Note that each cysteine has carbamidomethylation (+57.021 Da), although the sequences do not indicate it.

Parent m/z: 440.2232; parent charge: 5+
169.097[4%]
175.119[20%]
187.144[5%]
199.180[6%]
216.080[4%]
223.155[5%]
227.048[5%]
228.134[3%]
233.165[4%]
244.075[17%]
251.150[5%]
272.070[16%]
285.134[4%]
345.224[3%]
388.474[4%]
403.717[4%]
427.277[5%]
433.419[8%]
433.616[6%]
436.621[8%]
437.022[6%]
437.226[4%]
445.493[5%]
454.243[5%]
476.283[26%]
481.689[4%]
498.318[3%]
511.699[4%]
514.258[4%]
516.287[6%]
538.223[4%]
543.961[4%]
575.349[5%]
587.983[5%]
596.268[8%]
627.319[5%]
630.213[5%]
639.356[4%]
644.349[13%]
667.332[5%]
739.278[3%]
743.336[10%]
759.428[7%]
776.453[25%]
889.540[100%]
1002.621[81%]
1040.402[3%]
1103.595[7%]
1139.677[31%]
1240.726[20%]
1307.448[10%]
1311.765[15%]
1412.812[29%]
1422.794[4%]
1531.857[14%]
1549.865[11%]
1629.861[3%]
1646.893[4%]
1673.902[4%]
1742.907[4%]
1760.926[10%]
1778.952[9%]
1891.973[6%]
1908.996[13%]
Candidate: QCMNNHTATHILNFALRR - 99%
Formula: C92H149N33O26S2; Monoisotopic mass: 2196.0793 Da; Precursor error: +0.1 ppm; Share of listed intensity explained: 64%; Bonds covered: 10 of 17; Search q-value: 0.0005; Protein match: Alanine--tRNA ligase (NEMVEDRAFT_v1g189992, A7SHU9); Residues: 596-613; Species: Nematostella vectensis; Order not shown by the fragments: Q1-C2, M3-N5, N13-R17
Identified fragments:
169.097[4%] none
175.119[20%] y1+
187.144[5%] none
199.180[6%] none
216.080[4%] none
223.155[5%] int HI-CO
227.048[5%] none
228.134[3%] int LN
233.165[4%] none
244.075[17%] none
251.150[5%] int HI
272.070[16%] b2-NH3+
285.134[4%] none
345.224[3%] none
388.474[4%] none
403.717[4%] none
427.277[5%] y3-NH3+
433.419[8%] none
433.616[6%] none
436.621[8%] parent-H2O^5
437.022[6%] none
437.226[4%] none
445.493[5%] none
454.243[5%] none
476.283[26%] none
481.689[4%] none
498.318[3%] y4-NH3+
511.699[4%] none
514.258[4%] none
516.287[6%] none
538.223[4%] none
543.961[4%] none
575.349[5%] none
587.983[5%] none
596.268[8%] none
627.319[5%] none
630.213[5%] b5-H2O+
639.356[4%] none
644.349[13%] none
667.332[5%] none
739.278[3%] none
743.336[10%] none
759.428[7%] y6-NH3+
776.453[25%] y6+
889.540[100%] y7+
1002.621[81%] y8+
1040.402[3%] b9-H2O+
1103.595[7%] none
1139.677[31%] y9+
1240.726[20%] y10+
1307.448[10%] none
1311.765[15%] y11+
1412.812[29%] y12+
1422.794[4%] none
1531.857[14%] y13-H2O+
1549.865[11%] y13+
1629.861[3%] none
1646.893[4%] y14-NH3+
1673.902[4%] none
1742.907[4%] none
1760.926[10%] y15-NH3+
1778.952[9%] none
1891.973[6%] y16-NH3+
1908.996[13%] y16+

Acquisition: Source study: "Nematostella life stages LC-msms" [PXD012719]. organism=Nematostella vectensis. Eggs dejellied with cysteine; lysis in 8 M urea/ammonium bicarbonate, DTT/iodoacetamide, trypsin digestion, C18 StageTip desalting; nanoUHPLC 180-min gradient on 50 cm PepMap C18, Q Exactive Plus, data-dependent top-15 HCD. Digested with trypsin. Fragment m/z values are singly charged equivalents where a charge could be assigned, and as recorded otherwise.